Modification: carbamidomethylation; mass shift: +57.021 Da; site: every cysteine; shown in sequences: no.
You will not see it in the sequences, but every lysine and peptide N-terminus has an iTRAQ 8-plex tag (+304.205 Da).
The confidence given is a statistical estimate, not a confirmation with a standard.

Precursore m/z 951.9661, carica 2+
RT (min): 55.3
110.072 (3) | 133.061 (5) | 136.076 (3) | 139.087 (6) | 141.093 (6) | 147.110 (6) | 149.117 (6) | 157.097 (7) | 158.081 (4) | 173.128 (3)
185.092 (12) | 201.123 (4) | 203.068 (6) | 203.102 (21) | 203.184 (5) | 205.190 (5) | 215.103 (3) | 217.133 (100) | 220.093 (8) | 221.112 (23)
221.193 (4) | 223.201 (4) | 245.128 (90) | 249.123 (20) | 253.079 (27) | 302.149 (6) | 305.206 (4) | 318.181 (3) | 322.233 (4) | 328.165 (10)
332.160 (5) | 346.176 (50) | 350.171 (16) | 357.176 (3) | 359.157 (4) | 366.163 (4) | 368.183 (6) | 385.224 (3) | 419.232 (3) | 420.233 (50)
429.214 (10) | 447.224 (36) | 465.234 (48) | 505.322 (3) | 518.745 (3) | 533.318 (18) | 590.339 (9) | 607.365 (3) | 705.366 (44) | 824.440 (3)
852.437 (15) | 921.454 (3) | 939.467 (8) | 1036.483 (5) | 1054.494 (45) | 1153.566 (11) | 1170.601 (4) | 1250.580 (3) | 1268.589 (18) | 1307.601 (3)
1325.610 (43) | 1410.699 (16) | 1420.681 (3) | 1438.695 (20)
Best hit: DLGDFSDVDGLPFTT - 99%
Calculated mass: 1901.9201 Da | Precursor mass error: -1.3 ppm | Cleavages seen: 13 of 14 | Neutral mass: 1901.918 Da | Termini: one end was not made by the enzyme | Order taken from the database: none
Marked peaks:
110.072 (3) (?) | 133.061 (5) (?) | 136.076 (3) (?) | 139.087 (6) (?) | 141.093 (6) (?) | 147.110 (6) (?) | 149.117 (6) (?) | 157.097 (7) (?) | 158.081 (4) (?) | 173.128 (3) (?)
185.092 (12) (?) | 201.123 (4) (?) | 203.068 (6) (?) | 203.102 (21) (y2-H2O) | 203.184 (5) (?) | 205.190 (5) (?) | 215.103 (3) (int(DV)) | 217.133 (100) (int(PF-CO)) | 220.093 (8) (?) | 221.112 (23) (y2)
221.193 (4) (?) | 223.201 (4) (?) | 245.128 (90) (int(PF)) | 249.123 (20) (int(FT)) | 253.079 (27) (?) | 302.149 (6) (?) | 305.206 (4) (?) | 318.181 (3) (?) | 322.233 (4) (?) | 328.165 (10) (int(PFT-H2O))
332.160 (5) (?) | 346.176 (50) (int(PFT)) | 350.171 (16) (y3-H2O) | 357.176 (3) (?) | 359.157 (4) (?) | 366.163 (4) (?) | 368.183 (6) (y3) | 385.224 (3) (?) | 419.232 (3) (?) | 420.233 (50) (b1)
429.214 (10) (?) | 447.224 (36) (y4-H2O) | 465.234 (48) (y4) | 505.322 (3) (a2) | 518.745 (3) (?) | 533.318 (18) (b2) | 590.339 (9) (b3) | 607.365 (3) (?) | 705.366 (44) (b4) | 824.440 (3) (a5)
852.437 (15) (b5) | 921.454 (3) (b6-H2O) | 939.467 (8) (b6) | 1036.483 (5) (b7-H2O) | 1054.494 (45) (b7) | 1153.566 (11) (b8) | 1170.601 (4) (?) | 1250.580 (3) (b9-H2O) | 1268.589 (18) (b9) | 1307.601 (3) (b10-H2O)
1325.610 (43) (b10) | 1410.699 (16) (a11) | 1420.681 (3) (b11-H2O) | 1438.695 (20) (b11)

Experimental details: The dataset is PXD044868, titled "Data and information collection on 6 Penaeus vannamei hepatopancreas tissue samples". Organism(s): Penaeus vannamei. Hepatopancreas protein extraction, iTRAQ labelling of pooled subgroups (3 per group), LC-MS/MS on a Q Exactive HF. Conditions of this sample: material: hepatopancreas; treatment: white spot syndrome virus infection; time: 12 h post infection. The protein sample was treated with trypsin for digestion. Source instrument: Q Exactive HF.